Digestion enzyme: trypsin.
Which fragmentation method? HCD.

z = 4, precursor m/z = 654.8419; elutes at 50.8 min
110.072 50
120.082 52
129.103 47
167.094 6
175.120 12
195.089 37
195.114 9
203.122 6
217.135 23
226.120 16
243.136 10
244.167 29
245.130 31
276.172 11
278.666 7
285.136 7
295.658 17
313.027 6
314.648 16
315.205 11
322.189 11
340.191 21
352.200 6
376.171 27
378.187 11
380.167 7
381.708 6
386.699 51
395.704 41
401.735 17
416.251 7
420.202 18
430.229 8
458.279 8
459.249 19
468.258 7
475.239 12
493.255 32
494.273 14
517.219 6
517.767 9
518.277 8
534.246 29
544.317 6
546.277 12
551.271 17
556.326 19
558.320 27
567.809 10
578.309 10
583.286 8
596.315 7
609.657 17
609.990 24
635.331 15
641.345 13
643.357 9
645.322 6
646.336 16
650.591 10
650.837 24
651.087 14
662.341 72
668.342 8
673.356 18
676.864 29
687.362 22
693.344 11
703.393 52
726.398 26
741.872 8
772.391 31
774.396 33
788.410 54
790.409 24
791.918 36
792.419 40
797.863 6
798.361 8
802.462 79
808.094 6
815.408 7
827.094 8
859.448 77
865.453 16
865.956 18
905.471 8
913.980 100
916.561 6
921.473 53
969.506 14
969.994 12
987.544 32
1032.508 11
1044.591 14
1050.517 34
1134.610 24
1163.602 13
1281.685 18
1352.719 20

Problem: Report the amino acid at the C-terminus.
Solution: It is arginine (R).

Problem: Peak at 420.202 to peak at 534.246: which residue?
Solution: The gap amounts to 114.044; the matching residue is asparagine (N) at residue mass 114.043.

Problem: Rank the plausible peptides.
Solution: HGPQNKQPFMVAFFKATEVHFR (almost certain, 99%)

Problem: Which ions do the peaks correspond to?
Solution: 110.072 -> imm H; 120.082 -> imm F; 167.094 -> a2; 175.120 -> y1; 195.089 -> b2; 217.135 -> internal PF-CO; 226.120 -> internal PQ; 245.130 -> internal PF; 276.172 -> internal FK; 285.136 -> internal HF; 322.189 -> y2; 376.171 -> internal PFM; 378.187 -> internal FMV; 386.699 -> b7-H2O 2+; 395.704 -> b7 2+; 420.202 -> b4; 430.229 -> y7 2+; 459.249 -> y3; 468.258 -> internal PQNK; 475.239 -> internal PFMV; 494.273 -> y8 2+; 517.219 -> b5-NH3; 517.767 -> b9 2+; 534.246 -> b5; 546.277 -> internal PFMVA; 558.320 -> y4; 567.809 -> y9 2+; 583.286 -> b10 2+; 596.315 -> internal PQNKQ; 609.657 -> y15 3+; 609.990 -> y15 3+ M+1; 641.345 -> y10 2+; 650.591 -> precursor-NH3 4+; 650.837 -> precursor-NH3 4+ M+1; 651.087 -> precursor-NH3 4+ M+2; 662.341 -> b6; 668.342 -> b12 2+; 676.864 -> y11 2+; 687.362 -> y5; 693.344 -> internal PFMVAF; 726.398 -> y12 2+; 741.872 -> b13 2+; 772.391 -> b7-H2O; 788.410 -> y6; 791.918 -> y13 2+; 792.419 -> y13 2+ M+1; 808.094 -> y20 3+; 815.408 -> b14 2+; 827.094 -> y21 3+; 859.448 -> y7; 865.453 -> y14 2+; 865.956 -> y14 2+ M+1; 905.471 -> y15-NH3 2+; 913.980 -> y15 2+; 987.544 -> y8; 1134.610 -> y9; 1281.685 -> y10; 1352.719 -> y11

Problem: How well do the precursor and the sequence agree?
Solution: The computed m/z is 654.8378; the error is therefore +6.3 ppm.

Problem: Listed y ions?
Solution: y1, y2, y3, y4, y5, y6, y7, y8, y9, y10, y11, y12, y13, y14, y15, y20 and y21.

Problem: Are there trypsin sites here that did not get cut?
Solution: 2 left uncut: after K6 and K15.

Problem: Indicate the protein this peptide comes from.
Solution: Bone morphogenetic protein 7 (BMP7, P18075), residues 268 to 289.